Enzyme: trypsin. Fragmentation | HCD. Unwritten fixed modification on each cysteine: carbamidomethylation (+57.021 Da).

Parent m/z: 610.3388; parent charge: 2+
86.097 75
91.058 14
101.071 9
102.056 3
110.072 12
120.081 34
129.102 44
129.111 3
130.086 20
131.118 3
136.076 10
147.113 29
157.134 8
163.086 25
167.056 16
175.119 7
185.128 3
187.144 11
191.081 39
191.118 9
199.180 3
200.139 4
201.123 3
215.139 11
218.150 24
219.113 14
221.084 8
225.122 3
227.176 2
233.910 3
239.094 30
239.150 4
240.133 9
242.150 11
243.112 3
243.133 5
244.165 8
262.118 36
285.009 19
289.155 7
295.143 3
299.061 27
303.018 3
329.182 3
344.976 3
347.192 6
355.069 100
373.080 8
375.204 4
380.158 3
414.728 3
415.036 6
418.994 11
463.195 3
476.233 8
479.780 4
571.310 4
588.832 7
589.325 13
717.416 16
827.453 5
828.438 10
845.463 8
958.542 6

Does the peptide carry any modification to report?
Yes, specifically carbamylation on the N-terminus.

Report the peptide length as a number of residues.
A total of 10 residues.

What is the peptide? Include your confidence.
  [Carbamyl]-FALQKLEEAK (confident, 99%)

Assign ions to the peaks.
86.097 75 imm L/I
91.058 14 ?
101.071 9 imm Q
102.056 3 imm E
110.072 12 ?
120.081 34 imm F
129.102 44 y1-18
129.111 3 ?
130.086 20 y1-17
131.118 3 ?
136.076 10 ?
147.113 29 y1
157.134 8 int(AL-28)
163.086 25 a1
167.056 16 ?
175.119 7 ?
185.128 3 int(AL)
187.144 11 ?
191.081 39 b1
191.118 9 ?
199.180 3 ?
200.139 4 y2-18
201.123 3 y2-17
215.139 11 int(LE-28)
218.150 24 y2
219.113 14 ?
221.084 8 ?
225.122 3 int(LE-18)
227.176 2 ?
233.910 3 ?
239.094 30 ?
239.150 4 ?
240.133 9 ?
242.150 11 int(LQ)
243.112 3 ?
243.133 5 int(LE)
244.165 8 ?
262.118 36 b2
285.009 19 ?
289.155 7 ?
295.143 3 ?
299.061 27 ?
303.018 3 ?
329.182 3 y3-18
344.976 3 ?
347.192 6 y3
355.069 100 ?
373.080 8 ?
375.204 4 b3
380.158 3 ?
414.728 3 y7-17^2
415.036 6 ?
418.994 11 ?
463.195 3 ?
476.233 8 y4
479.780 4 y8^2
571.310 4 y5-18
588.832 7 ?
589.325 13 y5
717.416 16 y6
827.453 5 y7-18
828.438 10 y7-17
845.463 8 y7
958.542 6 y8

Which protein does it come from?
RNA polymerase II-associated protein 3 (RPAP3, Q9H6T3), residues 212 to 221.

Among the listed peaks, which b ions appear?
b1, b2 and b3.